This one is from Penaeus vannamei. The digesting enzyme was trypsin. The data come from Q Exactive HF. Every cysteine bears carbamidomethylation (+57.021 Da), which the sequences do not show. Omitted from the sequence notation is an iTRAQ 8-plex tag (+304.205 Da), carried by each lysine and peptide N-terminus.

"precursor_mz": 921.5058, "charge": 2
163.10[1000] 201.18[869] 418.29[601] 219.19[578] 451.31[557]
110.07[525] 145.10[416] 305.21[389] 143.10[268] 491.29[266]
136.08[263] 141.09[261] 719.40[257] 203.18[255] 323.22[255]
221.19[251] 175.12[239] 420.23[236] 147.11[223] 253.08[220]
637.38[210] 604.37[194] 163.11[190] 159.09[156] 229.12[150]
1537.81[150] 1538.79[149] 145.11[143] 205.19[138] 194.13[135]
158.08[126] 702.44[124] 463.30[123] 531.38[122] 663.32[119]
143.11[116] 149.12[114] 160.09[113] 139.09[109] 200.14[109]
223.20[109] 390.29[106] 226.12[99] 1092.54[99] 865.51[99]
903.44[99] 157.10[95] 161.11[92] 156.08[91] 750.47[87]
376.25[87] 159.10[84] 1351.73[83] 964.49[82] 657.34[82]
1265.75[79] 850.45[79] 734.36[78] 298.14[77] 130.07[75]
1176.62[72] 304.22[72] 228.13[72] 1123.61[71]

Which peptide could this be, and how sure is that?
WLDMNQLGEK (firm, 99%)

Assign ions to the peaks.
Imm-W 159.09
y1 451.31
a1 463.30
b1 491.29
b2 604.37
y3 637.38
b3 719.40
y4 750.47
b4 850.45
b5 964.49
b6 1092.54
y7 1123.61
y9 1351.73

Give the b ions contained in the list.
b1, b2, b3, b4, b5 and b6.

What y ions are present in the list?
y1, y3, y4, y7 and y9.

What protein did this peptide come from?
Heat shock 70 kDa protein cognate 4 (C7M84_020402, A0A423SC79), residues 593 to 602; the same sequence is also encoded elsewhere (other genes: 1).

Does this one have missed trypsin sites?
None were missed.